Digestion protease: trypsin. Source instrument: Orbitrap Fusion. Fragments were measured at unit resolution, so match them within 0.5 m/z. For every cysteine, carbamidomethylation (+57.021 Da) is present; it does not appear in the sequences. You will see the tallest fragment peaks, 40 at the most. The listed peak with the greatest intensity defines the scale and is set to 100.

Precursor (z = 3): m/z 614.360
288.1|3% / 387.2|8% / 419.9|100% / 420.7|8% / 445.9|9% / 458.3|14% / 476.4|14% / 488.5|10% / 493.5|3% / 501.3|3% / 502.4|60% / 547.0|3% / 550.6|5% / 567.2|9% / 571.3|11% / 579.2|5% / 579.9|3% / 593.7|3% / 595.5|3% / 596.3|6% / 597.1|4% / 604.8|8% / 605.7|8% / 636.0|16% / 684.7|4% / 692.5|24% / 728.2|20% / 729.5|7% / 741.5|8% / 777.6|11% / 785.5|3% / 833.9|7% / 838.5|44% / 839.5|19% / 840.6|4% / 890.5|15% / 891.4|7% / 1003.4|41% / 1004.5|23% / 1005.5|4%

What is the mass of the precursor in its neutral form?
Taking the proton mass 1.00728 off the m/z and then multiplying by 3 gives 1840.058 Da.

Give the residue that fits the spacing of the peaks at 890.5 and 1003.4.
The gap equals 112.9 and corresponds to leucine or isoleucine (L/I), which has a residue mass of 113.1.

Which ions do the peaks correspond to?
y2 at 288.1; y3 at 387.2; y4 at 458.3; y5 at 571.3; y7 at 741.5; y8 at 838.5; y8 2+ at 419.9; y9 2+ at 476.4; b9 at 890.5; b9 2+ at 445.9; b10 at 1003.4; b10 2+ at 502.4; b13 2+ at 636.0; b14 2+ at 692.5; b15 2+ at 728.2; b16 2+ at 777.6; b17 2+ at 833.9; y8 M+1 at 839.5; b9 M+1 at 891.4; b10 M+1 at 1004.5

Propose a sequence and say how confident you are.
* GDLHAIDPALPGLLAVLR: almost certain, 99%

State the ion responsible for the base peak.
m/z 419.9 is y8 2+: the last 8 residues (PGLLAVLR), charge 2+.

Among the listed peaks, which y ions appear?
y2, y3, y4, y5, y7, y8 and y9.

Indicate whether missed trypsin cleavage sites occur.
None were missed.